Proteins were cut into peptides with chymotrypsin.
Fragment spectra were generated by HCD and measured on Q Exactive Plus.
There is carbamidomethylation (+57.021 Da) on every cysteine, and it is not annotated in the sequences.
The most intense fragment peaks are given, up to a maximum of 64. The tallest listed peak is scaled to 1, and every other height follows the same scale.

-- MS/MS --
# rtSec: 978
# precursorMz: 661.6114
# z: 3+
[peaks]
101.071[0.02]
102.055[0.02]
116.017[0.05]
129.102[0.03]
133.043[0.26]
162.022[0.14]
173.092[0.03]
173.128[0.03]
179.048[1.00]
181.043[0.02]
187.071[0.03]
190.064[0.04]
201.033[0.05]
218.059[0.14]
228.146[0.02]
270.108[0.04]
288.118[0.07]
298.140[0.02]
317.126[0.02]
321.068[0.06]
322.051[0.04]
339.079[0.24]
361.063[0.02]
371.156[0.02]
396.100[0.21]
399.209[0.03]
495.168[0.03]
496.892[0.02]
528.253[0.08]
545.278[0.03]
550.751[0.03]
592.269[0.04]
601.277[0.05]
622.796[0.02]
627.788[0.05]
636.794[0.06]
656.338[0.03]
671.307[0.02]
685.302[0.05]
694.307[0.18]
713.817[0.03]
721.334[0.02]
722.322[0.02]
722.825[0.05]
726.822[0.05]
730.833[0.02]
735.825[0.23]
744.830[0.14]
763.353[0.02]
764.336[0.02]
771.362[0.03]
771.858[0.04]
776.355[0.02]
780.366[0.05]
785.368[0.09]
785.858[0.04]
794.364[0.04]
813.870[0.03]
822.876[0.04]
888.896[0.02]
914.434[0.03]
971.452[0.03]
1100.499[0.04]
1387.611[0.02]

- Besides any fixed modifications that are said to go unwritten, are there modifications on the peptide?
  No modification to report.

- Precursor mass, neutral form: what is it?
  It is 1981.812 Da, since (m/z − 1.00728) × 3 gives that value.

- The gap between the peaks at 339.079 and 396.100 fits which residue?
  The interval measures 57.021 and matches glycine (G), residue mass 57.021.

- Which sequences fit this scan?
  RAGNEKEEGETADTVGCC
Chance of being right: 99%
Could also be: none in contention

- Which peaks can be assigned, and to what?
  179.05,y1
339.08,y2
396.10,y3
495.17,y4
228.15,b2
399.21,b4
528.25,b5
914.43,b8
971.45,b9
1100.50,b10
550.75,b10^2
601.28,b11^2
636.79,b12^2
1387.61,b13
694.31,b13^2
744.83,b14^2
794.36,b15^2
822.88,b16^2
321.07,y2-18
592.27,b11-18^2
627.79,b12-18^2
685.30,b13-18^2
735.83,b14-18^2
785.86,b15-17^2
813.87,b16-18^2
173.09,int TA
187.07,int EG
190.06,int GC-28
218.06,int GC
270.11,int GET-18
288.12,int GET
317.13,int VGC
102.06,immonium E
133.04,immonium C(cam)

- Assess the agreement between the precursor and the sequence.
  The error is +0.9 ppm, given a calculated m/z of 661.6108.

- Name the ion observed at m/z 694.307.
  m/z 694.307 = b13^2; the first 13 residues (RAGNEKEEGETAD), charge 2+.

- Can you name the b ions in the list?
  b2, b4, b5, b8, b9, b10, b11, b12, b13, b14, b15 and b16.